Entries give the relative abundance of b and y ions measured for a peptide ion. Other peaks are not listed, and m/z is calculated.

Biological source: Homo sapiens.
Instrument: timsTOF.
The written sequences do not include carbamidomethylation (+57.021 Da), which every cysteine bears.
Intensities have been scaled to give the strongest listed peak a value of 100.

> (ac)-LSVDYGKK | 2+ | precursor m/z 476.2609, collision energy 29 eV
243.134  58% "b2"
275.208  44% "y2"
332.229  52% "y3"
342.202  34% "b3"
457.229  37% "b4"
495.293  50% "y4"
610.320  61% "y5"
620.293  17% "b5"
677.314  55% "b6"
709.388  100% "y6"
796.420  98% "y7"
805.409  21% "b7"

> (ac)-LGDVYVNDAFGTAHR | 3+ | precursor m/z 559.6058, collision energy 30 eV
271.146  39% "y5^2"
328.150  100% "b3"
344.680  35% "y6^2"
380.198  29% "y7^2"
383.215  13% "y3"
427.219  34% "b4"
484.263  23% "y4"
494.733  42% "y9^2"
541.284  44% "y5"
544.268  35% "y10^2"
590.282  51% "b5"
625.799  34% "y11^2"
675.333  34% "y12^2"
688.353  51% "y6"
689.350  20% "b6"
732.847  52% "y13^2"
759.390  37% "y7"
761.358  26% "y14^2"
803.393  13% "b7"
874.417  20% "y8"
918.420  12% "b8"
988.460  22% "y9"
989.457  20% "b9"
1087.528  27% "y10"

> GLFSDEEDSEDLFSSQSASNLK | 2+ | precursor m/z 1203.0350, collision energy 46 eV
461.272  68% "y4"
532.309  30% "y5"
619.341  42% "y6"
649.283  33% "b6"
747.400  100% "y7"
778.325  34% "b7"
834.432  58% "y8"
893.352  48% "b8"
921.464  35% "y9"
1068.532  59% "y10"
1109.427  31% "b10"
1337.538  32% "b12"
1484.606  47% "b13"

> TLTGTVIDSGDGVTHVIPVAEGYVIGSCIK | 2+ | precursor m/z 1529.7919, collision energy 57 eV
776.433  47% "y7"
801.435  78% "b8"
1196.598  35% "y11"
1216.606  49% "b13"
1295.666  100% "y12"
1666.865  41% "b17"

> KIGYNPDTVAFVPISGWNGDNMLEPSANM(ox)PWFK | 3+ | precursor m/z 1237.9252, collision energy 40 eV
462.271  61% "b4"
480.261  72% "y3"
547.260  63% "y9^2"
577.313  71% "y4"
603.811  58% "b11^2"
724.349  44% "y5"
788.394  57% "b7"
838.392  55% "y6"
909.429  29% "y7"
980.502  91% "b18^2"
988.510  56% "b9"
996.461  81% "y8"
1009.013  50% "b19^2"
1055.462  100% "y18^2"
1059.547  41% "b10"
1066.526  60% "b20^2"
1093.514  62% "y9"
1098.978  50% "y19^2"
1155.520  69% "y20^2"
1189.068  73% "b22^2"
1204.046  31% "y21^2"
1206.615  68% "b11"
1222.556  48% "y10"
1245.610  49% "b23^2"
1253.580  88% "y22^2"
1305.684  55% "b12"
1310.131  59% "b24^2"
1335.640  35% "y11"
1362.633  55% "y24^2"
1402.173  50% "b26^2"
1412.167  47% "y25^2"
1437.692  97% "b27^2"
1466.681  37% "y12"
1494.714  58% "b28^2"

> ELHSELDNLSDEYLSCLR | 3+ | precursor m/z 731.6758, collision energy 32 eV
288.203  19% "y2"
324.679  32% "y5^2"
380.193  14% "b3"
448.234  21% "y3"
467.225  18% "b4"
469.714  30% "b8^2"
526.256  27% "b9^2"
535.266  100% "y4"
569.772  30% "b10^2"
596.267  13% "b5"
627.286  23% "b11^2"
628.303  20% "y10^2"
648.350  47% "y5"
691.807  33% "b12^2"
709.352  12% "b6"
773.339  16% "b13^2"
811.413  54% "y6"
824.378  10% "b7"
829.881  25% "b14^2"
938.421  48% "b8"
940.456  14% "y7"
975.947  15% "y16^2"
1051.505  17% "b9"
1055.483  30% "y8"
1138.537  8% "b10"
1142.515  20% "y9"
1253.564  21% "b11"
1382.607  9% "b12"

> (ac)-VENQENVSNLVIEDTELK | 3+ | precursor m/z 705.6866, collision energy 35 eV
260.197  39% "y2"
271.129  44% "b2"
385.172  55% "b3"
473.758  39% "y8^2"
490.287  14% "y4"
513.230  83% "b4"
530.300  57% "y9^2"
605.314  72% "y5"
642.273  70% "b5"
734.357  70% "y6"
737.393  14% "y13^2"
756.316  47% "b6"
847.441  100% "y7"
855.384  42% "b7"
942.416  18% "b8"
946.509  74% "y8"
987.487  19% "y17^2"
1056.459  16% "b9"
1059.593  20% "y9"
1169.543  19% "b10"
1173.636  36% "y10"
1260.668  19% "y11"

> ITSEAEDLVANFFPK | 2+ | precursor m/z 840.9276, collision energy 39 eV
215.139  34% "b2"
244.166  16% "y2"
302.171  22% "b3"
391.234  32% "y3"
431.214  9% "b4"
502.251  15% "b5"
538.302  21% "y4"
631.293  35% "b6"
652.345  36% "y5"
723.382  100% "y6"
746.320  30% "b7"
822.451  49% "y7"
859.404  19% "b8"
935.535  21% "y8"
958.473  18% "b9"
1029.510  11% "b10"
1050.562  53% "y9"
1143.553  20% "b11"
1179.604  28% "y10"
1250.642  31% "y11"
1290.621  20% "b12"
1379.684  6% "y12"
1437.690  7% "b13"
1466.716  11% "y13"
1567.764  11% "y14"

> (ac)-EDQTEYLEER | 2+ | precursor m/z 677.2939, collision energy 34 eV
287.087  44% "b2"
304.162  32% "y2"
415.146  52% "b3"
433.204  71% "y3"
546.288  59% "y4"
645.236  57% "b5"
709.352  59% "y5"
808.300  40% "b6"
838.394  49% "y6"
939.442  100% "y7"
1067.500  24% "y8"
1182.527  17% "y9"

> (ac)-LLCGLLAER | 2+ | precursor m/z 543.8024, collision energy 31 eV
269.186  10% "b2"
304.162  32% "y2"
375.199  49% "y3"
429.217  27% "b3"
486.238  24% "b4"
488.283  33% "y4"
599.322  31% "b5"
601.367  26% "y5"
658.388  60% "y6"
712.406  15% "b6"
818.419  100% "y7"
931.503  19% "y8"

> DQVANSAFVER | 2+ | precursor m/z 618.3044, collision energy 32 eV
244.093  35% "b2"
304.162  6% "y2"
343.161  29% "b3"
403.230  8% "y3"
414.198  11% "b4"
528.241  4% "b5"
550.298  19% "y4"
615.273  1% "b6"
621.336  17% "y5"
686.310  1% "b7"
708.367  31% "y6"
822.410  54% "y7"
833.379  2% "b8"
893.448  100% "y8"
932.447  1% "b9"
992.516  49% "y9"
1061.490  1% "b10"
1120.575  1% "y10"

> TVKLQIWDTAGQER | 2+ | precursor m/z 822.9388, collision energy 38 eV
304.162  7% "y2"
432.220  12% "y3"
489.242  36% "y4"
560.279  19% "y5"
661.326  27% "y6"
776.353  36% "y7"
962.433  100% "y8"
1075.517  22% "y9"
1203.575  19% "y10"
1316.659  3% "y11"